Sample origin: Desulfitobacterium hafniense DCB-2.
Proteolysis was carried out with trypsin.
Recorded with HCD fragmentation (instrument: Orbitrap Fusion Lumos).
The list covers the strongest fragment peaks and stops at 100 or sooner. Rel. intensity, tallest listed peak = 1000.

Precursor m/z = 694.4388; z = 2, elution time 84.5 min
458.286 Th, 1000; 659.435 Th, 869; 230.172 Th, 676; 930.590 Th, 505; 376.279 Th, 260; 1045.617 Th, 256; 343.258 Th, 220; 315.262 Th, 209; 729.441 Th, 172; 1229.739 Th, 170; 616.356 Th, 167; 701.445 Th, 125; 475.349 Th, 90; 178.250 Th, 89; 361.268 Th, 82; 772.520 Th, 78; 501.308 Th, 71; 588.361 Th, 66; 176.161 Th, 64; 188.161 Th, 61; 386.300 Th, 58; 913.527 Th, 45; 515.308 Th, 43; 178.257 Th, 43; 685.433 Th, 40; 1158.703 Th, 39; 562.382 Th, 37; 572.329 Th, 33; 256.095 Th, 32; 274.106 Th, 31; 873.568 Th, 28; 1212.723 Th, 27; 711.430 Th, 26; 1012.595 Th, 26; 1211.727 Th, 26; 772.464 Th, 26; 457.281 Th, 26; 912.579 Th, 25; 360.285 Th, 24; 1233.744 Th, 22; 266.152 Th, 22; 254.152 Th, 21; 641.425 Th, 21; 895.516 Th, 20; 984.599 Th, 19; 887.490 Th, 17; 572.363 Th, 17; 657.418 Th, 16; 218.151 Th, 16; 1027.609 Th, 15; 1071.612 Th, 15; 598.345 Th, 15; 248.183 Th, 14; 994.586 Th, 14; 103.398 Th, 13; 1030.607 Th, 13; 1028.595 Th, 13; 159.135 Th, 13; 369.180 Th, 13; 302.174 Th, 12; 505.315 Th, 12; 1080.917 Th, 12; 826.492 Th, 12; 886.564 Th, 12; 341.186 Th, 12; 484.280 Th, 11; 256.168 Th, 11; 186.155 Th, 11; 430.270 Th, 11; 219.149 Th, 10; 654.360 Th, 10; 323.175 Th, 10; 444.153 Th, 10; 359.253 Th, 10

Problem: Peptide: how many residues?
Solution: Length: 9 residues.

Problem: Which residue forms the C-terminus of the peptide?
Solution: Lysine, written K.

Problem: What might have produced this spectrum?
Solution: [+229.1629]-IN[+0.9840]GTIPSVK[+229.1629]
Certainty: near certain

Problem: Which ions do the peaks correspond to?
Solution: [(458.286, "b2"), (659.435, "y4"), (230.172, "tag ion"), (930.590, "y7"), (376.279, "y1"), (1045.617, "y8"), (343.258, "b1"), (315.262, "a1"), (729.441, "b5"), (616.356, "b4"), (701.445, "a5"), (475.349, "y2"), (772.520, "y5"), (588.361, "a4"), (913.527, "b7"), (515.308, "b3"), (685.433, "precursor-H2O 2+"), (562.382, "y3"), (256.095, "int N[+0.9840]GT-H2O"), (274.106, "int N[+0.9840]GT"), (873.568, "y6"), (711.430, "b5-H2O"), (1012.595, "b8"), (457.281, "y7-NH3 2+"), (912.579, "y7-H2O"), (641.425, "y4-H2O"), (895.516, "b7-H2O"), (984.599, "a8"), (1027.609, "y8-H2O"), (598.345, "b4-H2O"), (994.586, "b8-H2O"), (1028.595, "y8-NH3"), (826.492, "b6"), (359.253, "y1-NH3")]